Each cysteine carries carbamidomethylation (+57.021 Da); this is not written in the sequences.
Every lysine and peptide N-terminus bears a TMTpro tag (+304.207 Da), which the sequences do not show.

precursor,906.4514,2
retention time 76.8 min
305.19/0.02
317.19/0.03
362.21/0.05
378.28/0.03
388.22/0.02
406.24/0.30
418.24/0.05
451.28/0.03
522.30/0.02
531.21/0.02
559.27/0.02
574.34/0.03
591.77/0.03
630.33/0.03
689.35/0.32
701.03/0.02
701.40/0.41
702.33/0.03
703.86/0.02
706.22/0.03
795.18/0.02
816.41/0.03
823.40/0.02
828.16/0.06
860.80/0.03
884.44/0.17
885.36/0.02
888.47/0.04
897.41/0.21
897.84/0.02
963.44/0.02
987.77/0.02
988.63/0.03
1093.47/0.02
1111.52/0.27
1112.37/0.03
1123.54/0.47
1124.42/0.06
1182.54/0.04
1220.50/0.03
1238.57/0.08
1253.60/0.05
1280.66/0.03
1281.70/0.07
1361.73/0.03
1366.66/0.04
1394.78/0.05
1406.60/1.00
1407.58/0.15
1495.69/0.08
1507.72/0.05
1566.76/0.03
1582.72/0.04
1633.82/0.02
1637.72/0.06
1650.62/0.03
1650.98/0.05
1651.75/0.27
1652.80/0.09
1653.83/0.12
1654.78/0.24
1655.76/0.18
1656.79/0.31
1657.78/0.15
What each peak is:
mz,ion
317.19,y3
559.27,y5
630.33,y6
701.40,y7
816.41,y8
963.44,y9
1123.54,y10
1238.57,y11
1406.60,y13
703.86,y13++
406.24,b1
574.34,b3
689.35,b4
1111.52,b7
1182.54,b8
1253.60,b9
1366.66,b10
1495.69,b11
1566.76,b12
1637.72,b13
1220.50,y11-H2O
1093.47,b7-H2O
378.28,a1
897.41,precursor-H2O++
702.33,y7 M+1
1112.37,b7 M+1
1124.42,y10 M+1
1407.58,y13 M+1
Top hit: TPADCFDAALEAAR
Reliability: likely, 65%
Next best: TPADCFDAAIEAAR, long shot, 30%
Leucine and isoleucine cannot be told apart here.
Observed mass: 1810.888 Da

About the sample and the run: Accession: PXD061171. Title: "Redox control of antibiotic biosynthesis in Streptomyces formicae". Species of origin: Streptomyces formicae. Experimental condition: material: whole-cell biomass; medium: SFM agar; time: 5 days growth. The digesting enzyme was trypsin. How were the spectra acquired? On Orbitrap Eclipse, using CID. Expect fragment mass errors of up to 0.5 m/z.